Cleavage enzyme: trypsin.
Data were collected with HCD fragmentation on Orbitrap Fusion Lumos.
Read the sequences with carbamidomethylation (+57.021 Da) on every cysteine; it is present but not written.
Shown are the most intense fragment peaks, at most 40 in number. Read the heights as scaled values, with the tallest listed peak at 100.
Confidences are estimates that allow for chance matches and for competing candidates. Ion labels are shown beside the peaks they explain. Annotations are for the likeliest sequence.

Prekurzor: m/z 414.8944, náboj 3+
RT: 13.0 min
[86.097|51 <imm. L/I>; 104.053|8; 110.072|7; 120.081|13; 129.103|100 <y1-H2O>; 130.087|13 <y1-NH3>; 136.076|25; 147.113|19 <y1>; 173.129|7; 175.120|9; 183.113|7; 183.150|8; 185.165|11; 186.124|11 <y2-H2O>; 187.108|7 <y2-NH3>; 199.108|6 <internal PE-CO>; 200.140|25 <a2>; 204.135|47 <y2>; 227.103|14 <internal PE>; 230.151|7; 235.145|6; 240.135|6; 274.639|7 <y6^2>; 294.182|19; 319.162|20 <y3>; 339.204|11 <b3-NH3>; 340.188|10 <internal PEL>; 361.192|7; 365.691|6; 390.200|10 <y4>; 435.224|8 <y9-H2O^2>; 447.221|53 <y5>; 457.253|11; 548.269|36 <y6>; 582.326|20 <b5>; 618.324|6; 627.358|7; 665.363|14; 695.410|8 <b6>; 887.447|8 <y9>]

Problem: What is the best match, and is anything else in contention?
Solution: NLKPELTGADGK (almost certain, 99%)